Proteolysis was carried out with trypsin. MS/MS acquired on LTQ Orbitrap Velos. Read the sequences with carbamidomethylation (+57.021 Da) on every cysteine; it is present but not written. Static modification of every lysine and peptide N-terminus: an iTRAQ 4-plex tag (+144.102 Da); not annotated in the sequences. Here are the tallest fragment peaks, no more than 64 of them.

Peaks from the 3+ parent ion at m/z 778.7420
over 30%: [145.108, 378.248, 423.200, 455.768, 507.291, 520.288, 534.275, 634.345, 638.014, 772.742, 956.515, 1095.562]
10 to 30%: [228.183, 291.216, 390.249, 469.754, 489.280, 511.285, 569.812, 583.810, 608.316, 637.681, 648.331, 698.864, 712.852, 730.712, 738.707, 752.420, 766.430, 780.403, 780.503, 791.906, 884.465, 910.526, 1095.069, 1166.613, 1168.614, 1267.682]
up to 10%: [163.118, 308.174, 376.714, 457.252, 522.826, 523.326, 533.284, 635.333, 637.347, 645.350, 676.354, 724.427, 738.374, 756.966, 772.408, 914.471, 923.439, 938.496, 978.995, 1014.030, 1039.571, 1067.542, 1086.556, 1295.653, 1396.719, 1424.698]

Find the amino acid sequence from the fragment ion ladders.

The neutral mass calculated from the precursor m/z 778.7420 and charge 3+ is 2333.204 Da.

The y series is read from the C-terminus and starts from water plus a proton (19.018):
y1 291.216: +272.198 = K(+144.10)
y2 378.248: +87.032 = S
y3 507.291: +129.043 = E
y5 910.526: +403.235 = a gap that may be K(+144.10) + M (this step gives no order)
y6 1039.571: +129.045 = E
y7 1168.614: +129.043 = E
y8 1267.682: +99.068 = V
y9 1396.719: +129.037 = E
Remaining mass between the last y ion and MH+: 937.49 = a gap of unknown composition

b ions, from the N-terminus, starting at a proton (1.007):
b1 308.174: +307.167 = Y with the terminal +144.10
b2 423.200: +115.026 = D
b4 752.420: +329.220 = a gap that may be G + K(+144.10) (this step gives no order)
b5 938.496: +186.076 = W
b6 1067.542: +129.046 = E
b7 1166.613: +99.071 = V
b8 1295.653: +129.040 = E
b9 1424.698: +129.045 = E

Putting the steps together: YD[329.220]WEVEE[403.235]ESK. This is not a full sequence.

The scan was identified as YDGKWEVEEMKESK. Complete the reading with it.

The gap of 329.220 is GK[+144.1021], calculated 329.218.
The gap of 403.235 is MK[+144.1021], calculated 403.238.
The whole peptide comes to 2333.206 Da, against 2333.204 measured.

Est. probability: 0.99
Peak labels:
145.108  intact tag
291.216  y1
308.174  b1
376.714  b4++
378.248  y2
390.249  y4++
423.200  b2
455.768  y5++
469.754  b5++
489.280  y3-H2O
507.291  y3
511.285  y6-H2O++
520.288  y6++
534.275  b6++
583.810  b7++
634.345  y8++
638.014  y12+++
645.350  int GKWE
648.331  b8++
676.354  y13+++
698.864  y9++
712.852  b9++
724.427  a4
752.420  b4
772.742  parent-H2O+++
791.906  y10++
910.526  y5
914.471  b11++
938.496  b5
956.515  y12++
978.995  b12++
1014.030  y13++
1039.571  y6
1067.542  b6
1166.613  b7
1168.614  y7
1267.682  y8
1295.653  b8
1396.719  y9
1424.698  b9